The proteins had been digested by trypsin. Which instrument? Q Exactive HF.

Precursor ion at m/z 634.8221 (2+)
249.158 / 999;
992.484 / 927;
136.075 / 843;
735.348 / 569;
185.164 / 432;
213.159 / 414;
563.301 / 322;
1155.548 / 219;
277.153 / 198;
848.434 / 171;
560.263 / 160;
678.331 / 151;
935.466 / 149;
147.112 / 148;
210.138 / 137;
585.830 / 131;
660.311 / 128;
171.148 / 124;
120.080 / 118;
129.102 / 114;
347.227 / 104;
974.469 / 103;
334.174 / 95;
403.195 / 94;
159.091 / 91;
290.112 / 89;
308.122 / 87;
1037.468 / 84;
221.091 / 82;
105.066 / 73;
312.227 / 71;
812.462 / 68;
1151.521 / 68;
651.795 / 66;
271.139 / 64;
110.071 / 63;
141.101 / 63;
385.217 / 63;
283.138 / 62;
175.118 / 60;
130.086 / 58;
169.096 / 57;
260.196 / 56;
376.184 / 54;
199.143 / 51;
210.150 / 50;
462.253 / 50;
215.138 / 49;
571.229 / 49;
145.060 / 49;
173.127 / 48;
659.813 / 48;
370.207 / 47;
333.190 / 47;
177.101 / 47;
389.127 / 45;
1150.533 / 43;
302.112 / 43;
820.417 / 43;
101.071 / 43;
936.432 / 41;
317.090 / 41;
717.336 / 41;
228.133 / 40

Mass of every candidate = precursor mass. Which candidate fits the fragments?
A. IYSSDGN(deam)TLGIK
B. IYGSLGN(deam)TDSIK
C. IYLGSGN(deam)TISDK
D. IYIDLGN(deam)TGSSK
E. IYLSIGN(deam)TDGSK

Option B, IYGSLGN(deam)TDSIK. Series b and y, matched ions: 5 for A, 13 for B, 8 for C, 4 for D and 4 for E.

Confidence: 99%
Ions assigned:
y1: 147.11
y2: 260.20
y3: 347.23
y4: 462.25
y5: 563.30
y6: 678.33
y7: 735.35
y8: 848.43
y9: 935.47
y10: 992.48
y11: 1155.55
b2: 277.15
b3: 334.17
y1-H2O: 129.10
y1-NH3: 130.09
y6-H2O: 660.31
y7-H2O: 717.34
y10-H2O: 974.47
b4-H2O: 403.20
a2: 249.16
internal-GS: 145.06
internal-YG: 221.09
internal-YGS-H2O: 290.11
internal-YGS: 308.12
internal-GN(deam)TD: 389.13
immonium Y: 136.08